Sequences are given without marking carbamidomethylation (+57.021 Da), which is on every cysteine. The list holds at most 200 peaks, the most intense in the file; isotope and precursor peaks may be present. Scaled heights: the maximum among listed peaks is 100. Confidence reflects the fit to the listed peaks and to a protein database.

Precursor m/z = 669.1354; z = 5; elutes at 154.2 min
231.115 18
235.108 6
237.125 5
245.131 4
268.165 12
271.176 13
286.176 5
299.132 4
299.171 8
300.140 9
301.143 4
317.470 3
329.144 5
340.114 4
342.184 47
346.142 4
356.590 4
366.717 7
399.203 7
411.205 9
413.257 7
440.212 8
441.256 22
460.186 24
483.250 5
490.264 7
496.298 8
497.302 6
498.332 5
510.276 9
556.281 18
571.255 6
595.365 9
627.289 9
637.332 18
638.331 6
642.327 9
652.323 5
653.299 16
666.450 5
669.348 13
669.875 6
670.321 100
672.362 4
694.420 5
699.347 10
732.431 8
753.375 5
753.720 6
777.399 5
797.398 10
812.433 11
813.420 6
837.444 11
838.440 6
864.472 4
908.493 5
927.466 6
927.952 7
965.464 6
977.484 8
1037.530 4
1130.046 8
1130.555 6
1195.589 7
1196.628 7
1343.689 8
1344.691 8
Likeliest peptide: AAGVPAMVSQTAGTFVCNHVFYGLMHVLAHR 90%
Mods: only the fixed ones; Formula: C149H229N43O39S3; Theoretical neutral mass: 3340.6420 Da; Matched intensity: 14%; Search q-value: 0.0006; Precursor neutral mass: 3340.641 Da
Fragment annotation: 271.176 is a4 | 299.171 is b4 | 366.717 is y6²⁺ | 496.298 is y4 | 595.365 is y5 | 672.362 is y11²⁺ | 732.431 is y6 | 753.375 is y19³⁺ | 927.466 is y15²⁺ | 1196.628 is y10 | 1343.689 is y11 | 1344.691 is y11 isotope
Probably mixed in: ATILVDVVSAEASIFSGQAK, charge 3, m/z 669.36; its peaks: 286.176 is b3 | 490.264 is y5 | 637.332 is y6 | 837.444 is y8 | 1037.530 is y10 | 1195.589 is y12

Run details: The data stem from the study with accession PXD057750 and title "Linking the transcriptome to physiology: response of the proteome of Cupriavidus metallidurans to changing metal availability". organism=Cupriavidus metallidurans CH34. Conditions of this sample: medium: Tris-buffered mineral salt medium with sodium gluconate. The protein sample was treated with trypsin for digestion. The instrument in this experiment was Orbitrap Exploris 480; ions were fragmented by HCD.